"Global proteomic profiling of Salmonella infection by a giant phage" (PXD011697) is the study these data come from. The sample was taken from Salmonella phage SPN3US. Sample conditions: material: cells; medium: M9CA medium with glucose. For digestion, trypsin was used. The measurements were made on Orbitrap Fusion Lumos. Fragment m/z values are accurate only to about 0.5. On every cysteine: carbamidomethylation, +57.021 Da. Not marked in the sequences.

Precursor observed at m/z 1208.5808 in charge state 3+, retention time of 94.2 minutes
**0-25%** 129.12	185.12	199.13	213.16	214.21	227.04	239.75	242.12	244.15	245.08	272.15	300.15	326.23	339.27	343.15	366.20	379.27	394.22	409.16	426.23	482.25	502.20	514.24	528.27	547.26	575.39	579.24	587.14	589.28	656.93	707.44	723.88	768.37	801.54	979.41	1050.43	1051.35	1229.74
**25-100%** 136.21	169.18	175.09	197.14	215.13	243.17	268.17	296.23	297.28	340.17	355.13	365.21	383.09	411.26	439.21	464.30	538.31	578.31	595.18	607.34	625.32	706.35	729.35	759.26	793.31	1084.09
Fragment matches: Imm-Y at 136.21 | y(1) at 175.09 | a(2) at 215.13 | b(2) at 243.17 | b(3) at 340.17 | a(4) at 411.26 | b(4) at 439.21 | b(5) at 538.31 | y(4) at 578.31 | b(6)-H2O or y(9)++ at 607.34 | b(6) at 625.32 | y(5) at 706.35 | y(5) isotope at 707.44 | y(11)++ at 729.35 | y(6) at 793.31 | y(7) at 979.41 | y(8) at 1050.43 | b(19)++ at 1084.09
Potential peptides: {"LEPVVSVLQSDPEQFEQLKEDYAWSQQM[Oxidation]QR": "90%"}
Molecular formula: C159H243N41O54S | Mass error: -1.2 ppm